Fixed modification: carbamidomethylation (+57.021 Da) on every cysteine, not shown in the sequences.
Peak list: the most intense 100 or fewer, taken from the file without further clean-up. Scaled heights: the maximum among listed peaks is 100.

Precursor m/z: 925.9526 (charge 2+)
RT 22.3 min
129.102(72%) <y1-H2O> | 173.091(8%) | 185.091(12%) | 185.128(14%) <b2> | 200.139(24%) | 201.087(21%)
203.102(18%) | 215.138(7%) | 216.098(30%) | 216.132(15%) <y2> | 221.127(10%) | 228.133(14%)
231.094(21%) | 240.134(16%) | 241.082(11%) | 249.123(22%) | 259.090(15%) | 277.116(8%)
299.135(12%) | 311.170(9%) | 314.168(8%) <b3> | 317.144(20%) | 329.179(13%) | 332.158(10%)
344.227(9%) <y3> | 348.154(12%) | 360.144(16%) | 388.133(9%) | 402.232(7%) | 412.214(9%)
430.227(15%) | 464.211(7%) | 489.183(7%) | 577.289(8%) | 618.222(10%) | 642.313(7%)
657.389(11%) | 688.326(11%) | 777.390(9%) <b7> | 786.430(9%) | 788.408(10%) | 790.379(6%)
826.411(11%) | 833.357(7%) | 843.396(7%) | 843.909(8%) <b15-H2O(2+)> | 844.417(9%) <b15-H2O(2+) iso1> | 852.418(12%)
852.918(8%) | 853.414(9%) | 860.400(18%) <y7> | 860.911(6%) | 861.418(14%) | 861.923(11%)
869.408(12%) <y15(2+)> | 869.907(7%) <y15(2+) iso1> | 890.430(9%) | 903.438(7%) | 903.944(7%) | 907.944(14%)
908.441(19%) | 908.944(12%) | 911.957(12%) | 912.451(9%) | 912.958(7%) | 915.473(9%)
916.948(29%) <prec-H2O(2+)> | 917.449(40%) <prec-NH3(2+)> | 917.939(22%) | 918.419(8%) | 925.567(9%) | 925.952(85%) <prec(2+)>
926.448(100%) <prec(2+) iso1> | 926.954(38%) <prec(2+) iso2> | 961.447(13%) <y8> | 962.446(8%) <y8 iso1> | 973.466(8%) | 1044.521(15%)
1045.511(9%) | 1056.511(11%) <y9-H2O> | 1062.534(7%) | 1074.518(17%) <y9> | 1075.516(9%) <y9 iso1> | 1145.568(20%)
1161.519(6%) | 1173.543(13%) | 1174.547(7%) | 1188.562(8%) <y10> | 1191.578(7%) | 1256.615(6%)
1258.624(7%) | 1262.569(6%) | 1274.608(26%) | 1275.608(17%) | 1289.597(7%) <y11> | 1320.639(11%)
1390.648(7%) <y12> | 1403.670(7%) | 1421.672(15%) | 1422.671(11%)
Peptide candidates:
- IAEFTTNLTEEEEKS(-h2o)K | fairly high
Mods: dehydration on S15
Molecular formula: C80H127N19O31
Precursor mass error: -2.1 ppm
Protein: Myosin-9 (MYH9, P35579)
Residues: 1001-1016
Order not shown by the fragments: S15-K16

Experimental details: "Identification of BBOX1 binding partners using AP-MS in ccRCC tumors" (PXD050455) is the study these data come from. Species: Homo sapiens. Tumor lysates were ultracentrifuged and about 60 mg protein was immunoprecipitated with HA-agarose. Eluates in 8M urea were TCA-precipitated, reduced, alkylated, trypsin-digested and C18-desalted. Technical duplicates were run on Easy nLC 1200 with Q Exactive HF. Digestion was done with trypsin. Spectra from Q Exactive HF, fragmentation method HCD.